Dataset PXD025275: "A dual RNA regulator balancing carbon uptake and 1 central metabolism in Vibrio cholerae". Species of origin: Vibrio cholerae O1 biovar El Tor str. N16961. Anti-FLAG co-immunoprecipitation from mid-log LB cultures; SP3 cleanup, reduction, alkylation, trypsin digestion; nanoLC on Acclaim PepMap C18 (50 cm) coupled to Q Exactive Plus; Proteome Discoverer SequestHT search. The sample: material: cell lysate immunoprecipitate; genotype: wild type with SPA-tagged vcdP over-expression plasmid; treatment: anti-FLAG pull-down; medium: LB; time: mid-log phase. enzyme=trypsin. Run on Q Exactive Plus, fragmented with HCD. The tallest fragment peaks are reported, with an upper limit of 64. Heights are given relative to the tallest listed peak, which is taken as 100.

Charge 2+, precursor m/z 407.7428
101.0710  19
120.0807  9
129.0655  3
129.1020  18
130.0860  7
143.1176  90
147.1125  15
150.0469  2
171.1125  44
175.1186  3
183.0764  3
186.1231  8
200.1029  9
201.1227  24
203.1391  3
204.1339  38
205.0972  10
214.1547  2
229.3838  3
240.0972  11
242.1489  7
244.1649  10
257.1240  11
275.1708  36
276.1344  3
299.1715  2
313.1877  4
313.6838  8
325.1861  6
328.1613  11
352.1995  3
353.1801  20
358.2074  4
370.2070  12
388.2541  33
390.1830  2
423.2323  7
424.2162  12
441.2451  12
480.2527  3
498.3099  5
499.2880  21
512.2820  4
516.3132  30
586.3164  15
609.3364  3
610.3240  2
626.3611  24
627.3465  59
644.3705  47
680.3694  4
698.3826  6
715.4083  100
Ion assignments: 147.1125 y1 +K; 275.1708 y2 +Q; 388.2541 y3 +L; 516.3132 y4 +Q; 644.3705 y5 +Q; 715.4083 y6 +A; 358.2074 y6++; 171.1125 b2 +VA; 299.1715 b3 +Q; 129.1020 y1-H2O; 130.0860 y1-NH3; 499.2880 y4-NH3; 627.3465 y5-NH3; 698.3826 y6-NH3; 143.1176 a2; 200.1029 int. AQ; 214.1547 int. QL-CO; 242.1489 int. QL; 257.1240 int. QQ; 328.1613 int. AQQ; 370.2070 int. QQL; 441.2451 int. AQQL; 101.0710 imm. Q
Peptide candidates:
* VAQQLQK - 0.99
PTMs: none; Molecular formula: C35H63N11O11; Theoretical neutral mass: 813.4709 Da; Explained intensity: 70%; Bond coverage: 6 of 6; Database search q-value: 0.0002; Source protein: Ribosome-binding factor A (rbfA, Q9KU79); Precursor neutral mass: 813.471 Da; Order taken from the database: none